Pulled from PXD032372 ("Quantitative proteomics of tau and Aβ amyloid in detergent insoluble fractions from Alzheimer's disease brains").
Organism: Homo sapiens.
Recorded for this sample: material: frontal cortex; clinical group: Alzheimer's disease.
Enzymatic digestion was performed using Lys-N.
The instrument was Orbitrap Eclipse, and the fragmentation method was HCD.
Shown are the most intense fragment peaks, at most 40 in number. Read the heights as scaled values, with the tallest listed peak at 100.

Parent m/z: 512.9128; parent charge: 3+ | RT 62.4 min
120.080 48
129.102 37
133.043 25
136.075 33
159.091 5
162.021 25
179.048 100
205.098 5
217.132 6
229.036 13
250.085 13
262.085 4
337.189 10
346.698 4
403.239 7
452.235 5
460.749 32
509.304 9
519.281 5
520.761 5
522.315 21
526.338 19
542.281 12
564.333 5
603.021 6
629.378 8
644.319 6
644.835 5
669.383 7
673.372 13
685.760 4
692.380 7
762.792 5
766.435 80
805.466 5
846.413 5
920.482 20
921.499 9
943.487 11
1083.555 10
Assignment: KGHQLQLDYFGAC[Carbamidomethyl], probability 99%
Modifications: carbamidomethylation on C13
Elemental formula: C68H101N19O20S
Share of listed intensity explained: 51%
Bond coverage: 6 of 12
Taxon: Homo sapiens
Precursor neutral mass: 1535.717 Da
Order not shown by the fragments: K1-Q6, F10-G11
Labelled peaks: 120.080: F immonium | 133.043: C(cam) immonium | 136.075: Y immonium | 179.048: y1 | 205.098: int. FG | 250.085: y2 | 346.698: b6 2+ | 403.239: b7 2+ | 452.235: b8-NH3 2+ | 460.749: b8 2+ | 542.281: b9 2+ | 644.319: b11 2+ | 692.380: b6 | 805.466: b7 | 920.482: b8 | 1083.555: b9